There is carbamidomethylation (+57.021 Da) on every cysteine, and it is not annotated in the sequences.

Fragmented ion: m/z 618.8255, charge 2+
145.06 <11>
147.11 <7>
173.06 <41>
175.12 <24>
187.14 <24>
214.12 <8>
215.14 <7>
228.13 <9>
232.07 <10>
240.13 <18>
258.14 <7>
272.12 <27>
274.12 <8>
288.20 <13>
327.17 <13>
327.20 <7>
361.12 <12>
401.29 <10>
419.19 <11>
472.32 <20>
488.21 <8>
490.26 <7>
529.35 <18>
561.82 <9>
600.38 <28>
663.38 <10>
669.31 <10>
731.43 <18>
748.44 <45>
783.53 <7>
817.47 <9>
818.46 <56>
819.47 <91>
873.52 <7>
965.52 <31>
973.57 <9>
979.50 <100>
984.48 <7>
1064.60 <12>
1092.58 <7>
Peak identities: 175.12 is y1 +R; 288.20 is y2 +L; 401.29 is y3 +I; 472.32 is y4 +A; 748.44 is y6 +EF; 819.47 is y7 +A; 979.50 is y8 +C; 490.26 is y8++; 1092.58 is y9 +I; 145.06 is b1 +[Carbamyl]-T; 258.14 is b2 +I; 240.13 is b2-H2O; 232.07 is internal CA; 274.12 is internal IC; 361.12 is internal CAE; 419.19 is internal AEFA
Peptide call: [Carbamyl]-TICAEFAILR, probability 99%
PTMs: carbamylation on the N-terminus | Calculated monoisotopic mass: 1235.6332 Da | Precursor mass error: +2.6 ppm | Explained intensity: 51% | Precursor neutral mass: 1235.636 Da | Stretches of unproven order: E5-F6

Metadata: Source species: Homo sapiens. Cleavage enzyme: trypsin. How were the ions fragmented? By HCD.